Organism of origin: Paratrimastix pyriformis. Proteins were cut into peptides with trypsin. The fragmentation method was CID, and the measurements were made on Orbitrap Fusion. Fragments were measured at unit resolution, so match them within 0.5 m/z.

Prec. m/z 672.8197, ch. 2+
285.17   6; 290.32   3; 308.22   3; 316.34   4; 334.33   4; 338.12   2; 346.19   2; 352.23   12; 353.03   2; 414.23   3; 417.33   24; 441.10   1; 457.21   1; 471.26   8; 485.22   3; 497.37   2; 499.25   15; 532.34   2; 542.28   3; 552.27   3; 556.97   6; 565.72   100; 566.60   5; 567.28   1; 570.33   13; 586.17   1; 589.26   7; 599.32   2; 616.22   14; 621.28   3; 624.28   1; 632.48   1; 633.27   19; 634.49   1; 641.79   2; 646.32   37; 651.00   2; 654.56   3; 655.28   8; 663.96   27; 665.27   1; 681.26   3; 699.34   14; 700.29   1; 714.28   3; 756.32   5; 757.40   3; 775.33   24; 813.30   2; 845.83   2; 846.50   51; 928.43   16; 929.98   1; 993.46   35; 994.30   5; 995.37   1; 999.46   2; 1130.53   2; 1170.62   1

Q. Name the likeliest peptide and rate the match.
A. LTHFAEGGDAGNR
Posterior probability: 99%
Competing matches: nothing close

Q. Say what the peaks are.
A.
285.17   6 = n/a; 290.32   3 = n/a; 308.22   3 = n/a; 316.34   4 = n/a; 334.33   4 = b3-H2O; 338.12   2 = n/a; 346.19   2 = y3; 352.23   12 = b3; 353.03   2 = n/a; 414.23   3 = n/a; 417.33   24 = y4; 441.10   1 = n/a; 457.21   1 = n/a; 471.26   8 = a4; 485.22   3 = n/a; 497.37   2 = n/a; 499.25   15 = b4; 532.34   2 = n/a; 542.28   3 = a5; 552.27   3 = b5-H2O; 556.97   6 = n/a; 565.72   100 = y11++; 566.60   5 = n/a; 567.28   1 = n/a; 570.33   13 = b5; 586.17   1 = n/a; 589.26   7 = y6; 599.32   2 = n/a; 616.22   14 = y12++; 621.28   3 = n/a; 624.28   1 = n/a; 632.48   1 = n/a; 633.27   19 = n/a; 634.49   1 = n/a; 641.79   2 = n/a; 646.32   37 = y7; 651.00   2 = n/a; 654.56   3 = n/a; 655.28   8 = n/a; 663.96   27 = p-H2O++; 665.27   1 = n/a; 681.26   3 = b6-H2O; 699.34   14 = b6; 700.29   1 = b6 isotope; 714.28   3 = n/a; 756.32   5 = b7; 757.40   3 = n/a; 775.33   24 = y8; 813.30   2 = n/a; 845.83   2 = n/a; 846.50   51 = y9; 928.43   16 = b9; 929.98   1 = n/a; 993.46   35 = y10; 994.30   5 = y10 isotope; 995.37   1 = n/a; 999.46   2 = b10; 1130.53   2 = y11; 1170.62   1 = n/a

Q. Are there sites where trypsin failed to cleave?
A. Zero.

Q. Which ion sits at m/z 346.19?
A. m/z 346.19 corresponds to y3, i.e. the last 3 residues (GNR), charge 1+.